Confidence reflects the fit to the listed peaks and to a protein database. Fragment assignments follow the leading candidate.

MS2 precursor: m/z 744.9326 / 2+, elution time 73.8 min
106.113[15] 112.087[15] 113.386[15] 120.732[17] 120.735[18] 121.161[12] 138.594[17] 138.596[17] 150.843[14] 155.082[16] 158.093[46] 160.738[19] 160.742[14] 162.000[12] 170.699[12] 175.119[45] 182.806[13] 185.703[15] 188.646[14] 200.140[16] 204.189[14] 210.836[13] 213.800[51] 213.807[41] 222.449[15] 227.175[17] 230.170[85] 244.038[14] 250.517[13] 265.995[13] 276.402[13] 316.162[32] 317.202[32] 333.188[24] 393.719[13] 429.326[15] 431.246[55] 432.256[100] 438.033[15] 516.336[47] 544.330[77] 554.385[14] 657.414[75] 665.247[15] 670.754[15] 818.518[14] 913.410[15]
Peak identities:
mz,ion
175.119,y1
333.188,y3
432.256,y4
317.202,b1
431.246,b2
544.330,b3
657.414,b4
158.093,y1-NH3
316.162,y3-NH3
516.336,a3
227.175,internal IL
112.087,immonium R-NH3
230.170,whole tag
Assignment: (+229.16)-SNILIATDVASR
P(correct): 99%
Modifications: a TMT 6/10/11-plex tag on the N-terminus; Formula: C61[13C]4H114N17[15N]O21; Calculated monoisotopic mass: 1487.8510 Da; Share of listed intensity explained: 54%; Bonds covered: 7 of 11; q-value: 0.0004; From protein: RNA helicase (mahe, Q9W3M7); Observed mass: 1487.851 Da; Residues the ladder does not order: I5-D8, A10-S11

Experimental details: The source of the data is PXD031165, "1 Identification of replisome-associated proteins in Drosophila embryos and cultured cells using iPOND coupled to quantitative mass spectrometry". Sample: Drosophila melanogaster. The sample: material: whole embryos; time: 3-5 h after egg laying (post-MZT); extract: iPOND streptavidin pull-down of EdU-labelled nascent chromatin; multiplexed conditions: EdU pulse and thymidine chase replicates. Proteins were subjected to digestion with trypsin. Fragmentation = HCD.